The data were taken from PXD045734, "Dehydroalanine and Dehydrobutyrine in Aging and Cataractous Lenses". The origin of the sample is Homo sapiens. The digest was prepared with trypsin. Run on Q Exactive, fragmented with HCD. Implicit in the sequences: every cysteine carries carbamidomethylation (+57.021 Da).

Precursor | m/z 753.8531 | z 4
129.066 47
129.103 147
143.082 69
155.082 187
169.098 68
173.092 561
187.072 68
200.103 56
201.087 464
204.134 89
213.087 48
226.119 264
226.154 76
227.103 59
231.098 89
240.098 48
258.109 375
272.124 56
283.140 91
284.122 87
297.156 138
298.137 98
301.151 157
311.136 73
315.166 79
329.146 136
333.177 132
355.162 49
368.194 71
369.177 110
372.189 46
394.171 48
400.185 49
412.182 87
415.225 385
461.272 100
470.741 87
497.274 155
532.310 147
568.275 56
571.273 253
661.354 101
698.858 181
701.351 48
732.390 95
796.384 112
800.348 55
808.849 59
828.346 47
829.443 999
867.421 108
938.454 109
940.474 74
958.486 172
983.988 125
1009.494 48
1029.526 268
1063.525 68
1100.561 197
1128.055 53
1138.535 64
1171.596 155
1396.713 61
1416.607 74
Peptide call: AEGAATEEEGTPKESEPQAAAEPAEAKEGK
How sure: 99%
Also possible: none
Modifications: none
Precursor mass error: -0.3 ppm
Share of listed intensity explained: 84%
Bonds covered: 17 of 29
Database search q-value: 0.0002
From protein: Brain acid soluble protein 1 (BASP1, P80723)
Protein positions: 26-55
Observed mass: 3011.383 Da
Order not shown by the fragments: A1-E2, T6-T11, P12-E16, P17-Q18, G29-K30
Peak assignments:
m/z 204.13: y2
m/z 333.18: y3
m/z 461.27: y4
m/z 532.31: y5
m/z 661.35: y6
m/z 732.39: y7
m/z 829.44: y8
m/z 415.23: y8++
m/z 958.49: y9
m/z 1029.53: y10
m/z 1100.56: y11
m/z 1171.60: y12
m/z 1396.71: y14
m/z 698.86: y14++
m/z 983.99: y19++
m/z 201.09: b2
m/z 258.11: b3
m/z 329.15: b4
m/z 400.19: b5
m/z 808.85: b16++
m/z 129.10: y1-H2O
m/z 315.17: y3-H2O
m/z 940.47: y9-H2O
m/z 470.74: y9-H2O++
m/z 240.10: b3-H2O
m/z 311.14: b4-H2O
m/z 173.09: a2
m/z 301.15: a4
m/z 372.19: a5
m/z 129.07: int. GA
m/z 143.08: int. AA
m/z 169.10: int. PA
m/z 187.07: int. EG
m/z 200.10: int. QA
m/z 213.09: int. TE-H2O
m/z 226.12: int. PQ
m/z 226.15: int. PK
m/z 227.10: int. EP
m/z 231.10: int. TE
m/z 272.12: int. AAE
m/z 297.16: int. PQA
m/z 355.16: int. EPQ
m/z 368.19: int. PQAA
m/z 369.18: int. AAEP
m/z 497.27: int. PAEAK
m/z 568.28: int. PQAAAE
m/z 571.27: int. PKESE